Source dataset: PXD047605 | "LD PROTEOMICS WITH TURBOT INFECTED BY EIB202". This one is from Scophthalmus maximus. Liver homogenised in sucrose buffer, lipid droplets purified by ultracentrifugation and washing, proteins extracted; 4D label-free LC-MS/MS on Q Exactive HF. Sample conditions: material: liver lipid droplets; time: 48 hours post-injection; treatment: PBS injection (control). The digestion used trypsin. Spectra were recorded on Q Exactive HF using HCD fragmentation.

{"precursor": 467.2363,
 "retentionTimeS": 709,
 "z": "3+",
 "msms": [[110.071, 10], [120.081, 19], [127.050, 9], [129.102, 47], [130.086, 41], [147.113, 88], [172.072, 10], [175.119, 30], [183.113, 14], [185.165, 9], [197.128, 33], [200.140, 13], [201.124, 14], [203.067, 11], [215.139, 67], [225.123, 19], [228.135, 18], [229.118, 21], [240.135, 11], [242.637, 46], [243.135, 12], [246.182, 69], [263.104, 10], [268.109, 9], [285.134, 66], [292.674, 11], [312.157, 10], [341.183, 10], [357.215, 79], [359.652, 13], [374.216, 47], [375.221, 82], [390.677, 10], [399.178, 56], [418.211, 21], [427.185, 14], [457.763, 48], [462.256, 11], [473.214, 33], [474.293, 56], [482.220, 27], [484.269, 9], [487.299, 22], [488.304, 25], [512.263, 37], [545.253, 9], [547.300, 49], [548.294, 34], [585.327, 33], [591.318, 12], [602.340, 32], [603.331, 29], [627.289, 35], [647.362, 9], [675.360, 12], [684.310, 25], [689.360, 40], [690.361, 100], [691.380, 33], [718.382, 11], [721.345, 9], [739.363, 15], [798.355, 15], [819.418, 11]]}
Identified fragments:
  110.07 imm(H)
  120.08 imm(F)
  129.10 y1-H2O
  130.09 y1-NH3
  147.11 y1
  172.07 internal GN
  200.14 internal NI-CO
  201.12 internal ID-CO
  228.14 internal NI
  229.12 internal ID
  246.18 y2
  285.13 b2
  292.67 y5-H2O++
  357.22 y3-H2O
  375.22 y3
  390.68 b7-H2O++
  399.18 b3
  474.29 y4
  484.27 a4
  512.26 b4
  585.33 y5-NH3
  627.29 b5
  684.31 b6
  798.36 b7
Shortlist: {"FHNIDGNQVEVK": "99%"}
Chemical formula: C61H94N18O20 | Monoisotopic mass: 1398.6892 Da | Precursor mass error: -1.5 ppm | Explained intensity: 47% | Order taken from the database: F1-H2